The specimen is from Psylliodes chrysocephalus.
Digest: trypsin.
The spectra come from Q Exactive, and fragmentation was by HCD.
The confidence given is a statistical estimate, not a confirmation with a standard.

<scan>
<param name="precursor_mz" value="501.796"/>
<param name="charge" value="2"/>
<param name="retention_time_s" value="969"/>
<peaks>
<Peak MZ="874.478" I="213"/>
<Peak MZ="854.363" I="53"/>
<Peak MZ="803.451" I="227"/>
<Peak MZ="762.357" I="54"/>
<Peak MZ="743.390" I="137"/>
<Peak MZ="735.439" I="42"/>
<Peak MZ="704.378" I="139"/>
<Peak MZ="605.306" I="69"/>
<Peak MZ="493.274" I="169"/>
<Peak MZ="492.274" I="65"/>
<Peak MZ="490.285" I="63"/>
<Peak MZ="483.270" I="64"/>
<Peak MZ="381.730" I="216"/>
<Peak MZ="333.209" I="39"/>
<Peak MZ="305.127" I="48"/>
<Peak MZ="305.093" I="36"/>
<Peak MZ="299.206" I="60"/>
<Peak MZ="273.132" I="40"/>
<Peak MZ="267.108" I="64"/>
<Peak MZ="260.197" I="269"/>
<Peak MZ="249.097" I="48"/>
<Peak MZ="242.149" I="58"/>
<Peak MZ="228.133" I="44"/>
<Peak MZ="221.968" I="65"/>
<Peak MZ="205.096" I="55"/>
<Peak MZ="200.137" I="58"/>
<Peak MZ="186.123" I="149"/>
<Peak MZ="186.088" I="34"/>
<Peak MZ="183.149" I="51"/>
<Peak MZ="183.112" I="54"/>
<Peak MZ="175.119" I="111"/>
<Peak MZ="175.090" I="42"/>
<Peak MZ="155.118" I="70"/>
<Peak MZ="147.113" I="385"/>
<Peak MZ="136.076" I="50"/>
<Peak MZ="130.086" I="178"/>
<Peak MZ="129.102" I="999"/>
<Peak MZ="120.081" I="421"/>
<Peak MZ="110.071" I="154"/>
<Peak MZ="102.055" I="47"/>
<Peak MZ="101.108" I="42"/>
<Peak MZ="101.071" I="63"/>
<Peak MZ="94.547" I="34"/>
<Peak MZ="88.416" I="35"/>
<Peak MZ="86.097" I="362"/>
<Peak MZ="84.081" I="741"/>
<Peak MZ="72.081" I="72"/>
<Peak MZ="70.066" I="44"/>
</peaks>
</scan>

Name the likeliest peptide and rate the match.
1) KAVVDTEIK: very high

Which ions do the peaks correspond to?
{"y1-18": 129.102, "imm(K-17)": 84.081, "y1": 147.113, "imm(L/I)": 86.097, "y2": 260.197, "y7": 803.451, "y8": 874.478, "y1-17": 130.086, "p-17^2+": 493.274, "y6": 704.378, "b7": 743.390, "imm(V)": 72.081, "y5": 605.306, "y4": 490.285, "b3": 299.206, "b2": 200.137, "b2-17": 183.112, "imm(E)": 102.055, "a1": 101.108}

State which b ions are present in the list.
b2, b3 and b7.

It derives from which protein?
Apolipophorin (PSYICH_LOCUS3168, A0A9P0CET2), residues 1855 to 1863.